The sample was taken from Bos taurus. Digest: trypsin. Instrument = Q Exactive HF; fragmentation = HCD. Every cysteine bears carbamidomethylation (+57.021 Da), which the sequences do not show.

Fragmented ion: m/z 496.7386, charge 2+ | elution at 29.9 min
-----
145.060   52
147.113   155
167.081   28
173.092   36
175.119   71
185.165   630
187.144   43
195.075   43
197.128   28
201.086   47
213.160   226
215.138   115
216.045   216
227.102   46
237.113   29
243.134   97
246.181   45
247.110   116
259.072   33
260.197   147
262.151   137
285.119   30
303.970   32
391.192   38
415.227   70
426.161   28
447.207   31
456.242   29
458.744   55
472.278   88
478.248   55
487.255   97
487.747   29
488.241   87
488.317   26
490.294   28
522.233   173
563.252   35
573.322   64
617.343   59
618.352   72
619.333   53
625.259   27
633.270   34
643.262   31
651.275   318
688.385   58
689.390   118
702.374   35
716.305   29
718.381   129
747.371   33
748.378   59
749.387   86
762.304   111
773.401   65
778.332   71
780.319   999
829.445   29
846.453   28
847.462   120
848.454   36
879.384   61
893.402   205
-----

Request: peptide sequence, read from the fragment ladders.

The precursor sits at m/z 496.7386 with charge 2+, so the neutral mass is 991.463 Da.

y series, reading in from the C-terminus, initial value water plus a proton (19.018):
y1 175.119: +156.101 = R
y2 262.151: +87.032 = S
y3 391.192: +129.041 = E
y4 522.233: +131.041 = M
y5 651.275: +129.042 = E
y6 780.319: +129.044 = E
y7 893.402: +113.083 = L/I
Subtracting the last y ion from MH+: 99.07 = V

Spectrum assigned to VLEEMESR (calc. 991.464 Da). The mass differences alone cannot distinguish L from I.

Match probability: 99%
Fragment ions: 175.119: y1; 262.151: y2; 391.192: y3; 522.233: y4; 651.275: y5; 780.319: y6; 893.402: y7; 447.207: y7^2; 213.160: b2; 633.270: y5-H2O; 762.304: y6-H2O; 185.165: a2; 215.138: int. LE-CO; 243.134: int. LE